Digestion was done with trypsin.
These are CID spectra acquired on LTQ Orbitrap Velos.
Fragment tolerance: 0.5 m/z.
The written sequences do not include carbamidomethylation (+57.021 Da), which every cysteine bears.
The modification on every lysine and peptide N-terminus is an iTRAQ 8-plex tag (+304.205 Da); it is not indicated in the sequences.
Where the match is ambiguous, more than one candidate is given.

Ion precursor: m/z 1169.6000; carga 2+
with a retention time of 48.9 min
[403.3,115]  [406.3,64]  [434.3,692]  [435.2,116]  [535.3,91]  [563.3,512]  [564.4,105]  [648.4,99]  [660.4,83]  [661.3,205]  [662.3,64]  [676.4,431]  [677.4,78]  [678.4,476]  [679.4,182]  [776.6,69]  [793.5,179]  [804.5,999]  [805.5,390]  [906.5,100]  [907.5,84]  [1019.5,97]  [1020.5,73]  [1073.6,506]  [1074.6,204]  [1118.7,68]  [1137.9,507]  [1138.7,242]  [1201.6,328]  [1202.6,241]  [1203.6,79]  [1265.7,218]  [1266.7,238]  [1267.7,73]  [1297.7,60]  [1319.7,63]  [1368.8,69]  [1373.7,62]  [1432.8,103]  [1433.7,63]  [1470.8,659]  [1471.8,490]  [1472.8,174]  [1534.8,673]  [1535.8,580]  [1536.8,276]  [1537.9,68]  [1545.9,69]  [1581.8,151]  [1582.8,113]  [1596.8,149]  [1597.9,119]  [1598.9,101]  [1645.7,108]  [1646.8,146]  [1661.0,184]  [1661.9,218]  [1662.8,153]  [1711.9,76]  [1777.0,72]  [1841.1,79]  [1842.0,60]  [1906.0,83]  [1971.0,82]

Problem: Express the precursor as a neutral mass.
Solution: 2337.185 Da, found by subtracting 1.00728 from the m/z and multiplying the difference by 2.

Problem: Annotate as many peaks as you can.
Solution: y3 403.3, a1 406.3, b1 434.3, b1+i 435.2, a2 535.3, b2 563.3, b2+i 564.4, a3 648.4, y5-H2O 660.4, y5-NH3 661.3, y5-NH3+i 662.3, b3 676.4, b3+i 677.4, y5 678.4, y5+i 679.4, a4 776.6, y6 793.5, b4 804.5, b4+i 805.5, y7 906.5, y8 1019.5, y8+i 1020.5, b7 1073.6, b7+i 1074.6, y9 1118.7, y10 1265.7, b9 1319.7, b10 1432.8, b10+i 1433.7, y13 1534.8, y13+i 1535.8, b11 1545.9, y14-NH3 1645.7, b12 1661.0, b12+i 1661.9, y14 1662.8

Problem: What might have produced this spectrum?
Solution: EEIQPGDM[Oxidation]VIIDQFIDR (very high)

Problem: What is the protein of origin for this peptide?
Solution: S-methyl-5'-thioadenosine phosphorylase (Mtap, A0A0G2K583, Rattus norvegicus), residues 100 to 116.

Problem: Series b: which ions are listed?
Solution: b1, b2, b3, b4, b7, b9, b10, b11 and b12.

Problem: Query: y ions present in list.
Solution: y3, y5, y6, y7, y8, y9, y10, y13 and y14.

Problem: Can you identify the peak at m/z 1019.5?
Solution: The m/z 1019.5 peak is y8, meaning the last 8 residues (IIDQFIDR), charge 1+.